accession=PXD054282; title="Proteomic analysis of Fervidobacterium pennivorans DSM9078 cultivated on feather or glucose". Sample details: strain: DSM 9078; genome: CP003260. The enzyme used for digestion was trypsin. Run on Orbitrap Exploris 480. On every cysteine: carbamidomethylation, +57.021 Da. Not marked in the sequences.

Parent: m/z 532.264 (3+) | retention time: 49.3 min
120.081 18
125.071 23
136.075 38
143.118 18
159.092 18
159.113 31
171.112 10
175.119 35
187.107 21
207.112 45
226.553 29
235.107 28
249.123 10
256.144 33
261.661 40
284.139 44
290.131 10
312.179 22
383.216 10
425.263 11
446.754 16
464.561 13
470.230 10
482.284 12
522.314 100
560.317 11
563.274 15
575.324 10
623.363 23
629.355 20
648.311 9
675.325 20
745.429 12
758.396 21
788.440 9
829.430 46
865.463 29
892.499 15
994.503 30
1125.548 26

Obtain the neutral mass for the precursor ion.
First m/z − 1.00728, then × 3: 1593.770 Da.

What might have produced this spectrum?
VSPWMEGGQTPLHR (confident)

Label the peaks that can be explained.
175.12 y1+ +R; 312.18 y2+ +H; 425.26 y3+ +L; 522.31 y4+ +P; 261.66 y4++; 623.36 y5+ +T; 865.46 y8+ +GGQ; 994.50 y9+ +E; 1125.55 y10+ +M; 563.27 y10++; 470.23 y12+++ +PW; 187.11 b2+ +VS; 159.11 a2+; 256.14 internal-PW-CO; 284.14 internal-PW; 159.09 immonium W